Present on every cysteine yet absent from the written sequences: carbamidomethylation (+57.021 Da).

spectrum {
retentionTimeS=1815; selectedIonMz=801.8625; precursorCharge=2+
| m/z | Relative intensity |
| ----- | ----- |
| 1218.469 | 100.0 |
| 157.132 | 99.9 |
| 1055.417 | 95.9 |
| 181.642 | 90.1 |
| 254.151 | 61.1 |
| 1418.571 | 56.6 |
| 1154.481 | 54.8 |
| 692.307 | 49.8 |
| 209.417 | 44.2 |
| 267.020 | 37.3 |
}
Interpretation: AISLYSEM(ox)SDEDVK [0.90]
Mods: oxidation on M8
Molecular formula: C67H107N15O28S
Monoisotopic mass: 1601.7131 Da
Precursor mass error: -1.6 ppm
Explained intensity: 75%
Bonds covered: 4 of 13
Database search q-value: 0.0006
Source protein: Elongation factor 2 (EFT1, P32324)
Species: Saccharomyces cerevisiae
Neutral mass: 1601.710 Da
Ions assigned:
157.132 a2
254.151 b3-18
692.307 y6
1055.417 y9
1154.481 y10-64
1218.469 y10
1418.571 y12

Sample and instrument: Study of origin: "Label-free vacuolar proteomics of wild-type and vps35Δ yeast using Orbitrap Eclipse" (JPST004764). The specimen is from Saccharomyces cerevisiae. Experimental condition: strain: BY4741; material: isolated vacuoles; genotype: wild type; time: stationary phase. Proteolytic enzyme: trypsin. Fragmentation: HCD; instrument: Orbitrap Eclipse.